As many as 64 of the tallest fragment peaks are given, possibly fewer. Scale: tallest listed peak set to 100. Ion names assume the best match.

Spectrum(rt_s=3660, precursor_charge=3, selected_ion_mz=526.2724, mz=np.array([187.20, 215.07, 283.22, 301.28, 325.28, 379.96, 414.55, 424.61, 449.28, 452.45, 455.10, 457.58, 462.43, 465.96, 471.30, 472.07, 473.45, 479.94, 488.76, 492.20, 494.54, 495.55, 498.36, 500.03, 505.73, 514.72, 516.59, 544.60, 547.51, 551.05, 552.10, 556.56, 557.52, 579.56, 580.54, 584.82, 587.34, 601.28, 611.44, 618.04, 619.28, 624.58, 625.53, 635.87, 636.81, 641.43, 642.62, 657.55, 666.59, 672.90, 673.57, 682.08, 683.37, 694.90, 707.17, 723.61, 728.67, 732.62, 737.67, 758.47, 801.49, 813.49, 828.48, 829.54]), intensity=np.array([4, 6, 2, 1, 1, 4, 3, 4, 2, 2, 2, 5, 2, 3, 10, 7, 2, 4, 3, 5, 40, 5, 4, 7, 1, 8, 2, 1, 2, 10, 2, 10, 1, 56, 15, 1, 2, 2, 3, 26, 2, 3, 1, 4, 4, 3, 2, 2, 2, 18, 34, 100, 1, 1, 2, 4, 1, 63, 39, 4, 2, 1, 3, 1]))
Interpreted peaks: 187.20 (a2) | 215.07 (b2) | 379.96 (y6^2) | 479.94 (y8^2) | 498.36 (y4) | 611.44 (y5) | 618.04 (y10^2) | 672.90 (y11-H2O^2) | 682.08 (y11^2) | 732.62 (y12^2) | 758.47 (y6)
Top candidate: ITQFEAEFLDHVK
Probability correct: 99%
Chemical formula: C73H109N17O22
Calculated monoisotopic mass: 1575.7933 Da
Explained intensity: 42%
Cleavages seen: 7 of 12
Measured neutral mass: 1575.795 Da
Order not fixed by the main ion series: F4-E5, A6-E7, D10-K13

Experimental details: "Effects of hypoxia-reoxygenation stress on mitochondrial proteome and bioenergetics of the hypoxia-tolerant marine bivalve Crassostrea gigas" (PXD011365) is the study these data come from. The analysed material came from Magallana gigas. Experimental condition: material: gill mitochondria. Enzyme used for proteolysis: trypsin. Fragmentation mode: CID. Low-resolution MS/MS; allow 0.5 m/z on fragment masses.